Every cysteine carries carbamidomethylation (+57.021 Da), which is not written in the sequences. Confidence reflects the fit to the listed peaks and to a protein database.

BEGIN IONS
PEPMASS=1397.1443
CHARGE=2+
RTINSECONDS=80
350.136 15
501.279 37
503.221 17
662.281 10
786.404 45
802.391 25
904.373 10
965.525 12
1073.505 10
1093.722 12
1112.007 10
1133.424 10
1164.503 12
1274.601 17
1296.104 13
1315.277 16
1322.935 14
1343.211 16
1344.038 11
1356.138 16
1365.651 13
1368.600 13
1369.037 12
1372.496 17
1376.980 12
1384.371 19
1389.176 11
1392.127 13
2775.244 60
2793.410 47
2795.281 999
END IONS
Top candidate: NMVTGAAQ[Deamidated]M[Oxidation]DGAILVCAATDGPMPQTR
Confidence in the match: 0.30
Close rivals: NMVTGAAQM[Oxidation]DGAILVCAATDGPMPQTR isolated at M+1 (confidence 0.20)
A deamidated peptide is hard to tell from a heavier isotope of the unmodified one.
Neutral mass: 2792.274 Da
Assigned peaks for the leading candidate: 501.279: y4; 503.221: b5; 786.404: y7; 1073.505: y10; 1274.601: y25++

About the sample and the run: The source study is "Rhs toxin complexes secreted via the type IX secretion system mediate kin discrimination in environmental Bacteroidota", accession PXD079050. The origin of the sample is Chryseobacterium nematophagum. Digestion of the proteins employed trypsin. The spectra were recorded on timsTOF HT.